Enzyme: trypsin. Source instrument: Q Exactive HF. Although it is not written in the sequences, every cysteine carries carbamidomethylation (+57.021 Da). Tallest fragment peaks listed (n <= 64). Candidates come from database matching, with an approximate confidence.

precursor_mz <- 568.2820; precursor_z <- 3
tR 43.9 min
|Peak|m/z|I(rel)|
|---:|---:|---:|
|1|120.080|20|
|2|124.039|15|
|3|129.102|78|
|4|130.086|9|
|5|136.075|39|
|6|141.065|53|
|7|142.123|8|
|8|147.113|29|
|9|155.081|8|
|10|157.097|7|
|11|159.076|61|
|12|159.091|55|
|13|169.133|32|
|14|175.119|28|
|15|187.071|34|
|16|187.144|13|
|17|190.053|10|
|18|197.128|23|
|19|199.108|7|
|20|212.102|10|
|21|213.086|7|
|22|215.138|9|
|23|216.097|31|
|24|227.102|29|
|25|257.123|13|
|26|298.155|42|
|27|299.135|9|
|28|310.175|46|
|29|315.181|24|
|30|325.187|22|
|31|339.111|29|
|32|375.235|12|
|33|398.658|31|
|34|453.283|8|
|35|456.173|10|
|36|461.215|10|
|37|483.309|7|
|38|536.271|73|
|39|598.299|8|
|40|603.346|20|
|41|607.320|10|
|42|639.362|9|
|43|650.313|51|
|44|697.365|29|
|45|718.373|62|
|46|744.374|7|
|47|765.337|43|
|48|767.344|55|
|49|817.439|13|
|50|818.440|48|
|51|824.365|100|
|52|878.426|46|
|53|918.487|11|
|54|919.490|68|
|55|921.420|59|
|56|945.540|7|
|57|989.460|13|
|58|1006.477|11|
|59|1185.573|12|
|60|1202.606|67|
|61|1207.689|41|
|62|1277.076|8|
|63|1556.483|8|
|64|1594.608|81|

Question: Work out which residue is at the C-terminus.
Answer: Lysine, written K.

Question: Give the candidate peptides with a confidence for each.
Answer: GEWKPVQIDNPEYK [0.90]

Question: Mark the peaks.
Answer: 129.102 is y1-H2O, 130.086 is y1-NH3, 136.075 is Y immonium, 147.113 is y1, 159.076 is a2, 159.091 is W immonium, 187.071 is b2, 310.175 is y2, 325.187 is internal PVQ, 453.283 is internal KPVQ, 456.173 is internal DNPE, 536.271 is y4, 598.299 is b5, 650.313 is y5, 697.365 is b6, 765.337 is y6, 878.426 is y7, 989.460 is y8-NH3, 1006.477 is y8, 1185.573 is y10-NH3, 1202.606 is y10

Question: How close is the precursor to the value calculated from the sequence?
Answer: m/z calculated: 568.2860. Resulting error: -7.1 ppm.

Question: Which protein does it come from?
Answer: Calreticulin (Q06814), residues 285 to 298 (shared; other genes: 1).

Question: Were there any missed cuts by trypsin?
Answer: Zero missed sites.